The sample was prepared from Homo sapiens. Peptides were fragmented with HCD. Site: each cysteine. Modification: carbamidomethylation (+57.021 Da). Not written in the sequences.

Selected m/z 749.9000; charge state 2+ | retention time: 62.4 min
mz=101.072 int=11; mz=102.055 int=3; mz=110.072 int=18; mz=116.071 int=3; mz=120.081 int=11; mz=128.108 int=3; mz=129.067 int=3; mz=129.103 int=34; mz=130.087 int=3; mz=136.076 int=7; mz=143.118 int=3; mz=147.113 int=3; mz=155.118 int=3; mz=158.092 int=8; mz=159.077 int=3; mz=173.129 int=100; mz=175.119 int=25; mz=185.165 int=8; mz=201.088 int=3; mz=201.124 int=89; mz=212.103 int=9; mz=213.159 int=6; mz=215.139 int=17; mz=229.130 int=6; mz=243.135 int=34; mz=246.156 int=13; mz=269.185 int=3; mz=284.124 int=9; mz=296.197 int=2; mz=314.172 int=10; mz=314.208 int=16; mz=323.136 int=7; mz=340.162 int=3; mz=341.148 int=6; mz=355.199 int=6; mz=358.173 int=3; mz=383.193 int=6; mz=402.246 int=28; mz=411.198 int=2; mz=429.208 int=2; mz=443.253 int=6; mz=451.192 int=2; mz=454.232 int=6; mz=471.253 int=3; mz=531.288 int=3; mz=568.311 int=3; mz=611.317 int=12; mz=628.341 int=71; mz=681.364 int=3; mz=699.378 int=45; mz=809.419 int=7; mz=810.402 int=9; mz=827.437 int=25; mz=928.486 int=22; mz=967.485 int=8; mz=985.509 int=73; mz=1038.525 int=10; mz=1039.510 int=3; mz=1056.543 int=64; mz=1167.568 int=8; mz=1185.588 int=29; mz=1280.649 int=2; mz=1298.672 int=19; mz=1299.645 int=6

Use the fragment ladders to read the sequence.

With m/z 749.9000 and charge 2+, the precursor has a neutral mass of 1497.785 Da.

y ions in order from the C-terminus, measured from water plus a proton (19.018):
y1 175.119: +156.101 = R
y2 246.156: +71.037 = A
y? 402.246: +156.090 = perhaps R, or G + V (order unknown)
y? 531.288: +129.042 = E
y? 628.341: +97.053 = P
y? 699.378: +71.037 = A
y? 827.437: +128.059 = Q
y? 928.486: +101.049 = T
y? 985.509: +57.023 = G
y? 1056.543: +71.034 = A
y? 1185.588: +129.045 = E
y? 1298.672: +113.084 = L/I
Last y ion to MH+: 200.12 = perhaps L/I + S, or T + V (order unknown)

Take a proton (1.007) as the start and read the b series from the N-terminus:
b2 201.124: +200.117 = perhaps L/I + S, or T + V (order unknown)
b3 314.208: +113.084 = L/I
b4 443.253: +129.045 = E

Sequence with mass gaps: (200.117 Da)LEAGTQAPE(156.090 Da)AR. Leu and Ile weigh the same, so both are written L.

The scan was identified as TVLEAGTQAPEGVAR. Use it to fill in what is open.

The gap of 200.117 is TV, calculated 200.116.
The gap of 156.090 is GV, calculated 156.090.
Its calculated mass is 1497.779 Da, and the precursor gives 1497.785.

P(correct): 99%
Peak labels:
ion	m/z
imm Q	101.072
imm E	102.055
internal AG	129.067
y1-NH3	158.092
internal GT	159.077
a2	173.129
y1	175.119
internal VL-CO	185.165
internal EA	201.088
b2	201.124
internal VL	213.159
internal LE-CO	215.139
y2-NH3	229.130
internal LE	243.135
y2	246.156
internal PEG	284.124
b3-H2O	296.197
internal LEA	314.172
b3	314.208
internal AGTQ	358.173
internal PEGV	383.193
y4	402.246
b4	443.253
internal PEGVA	454.232
y5	531.288
y6-NH3	611.317
y6	628.341
y7-H2O	681.364
y7	699.378
y8-H2O	809.419
y8	827.437
y9	928.486
y10	985.509
y11-H2O	1038.525
y11-NH3	1039.510
y11	1056.543
y12-H2O	1167.568
y12	1185.588
y13-H2O	1280.649
y13	1298.672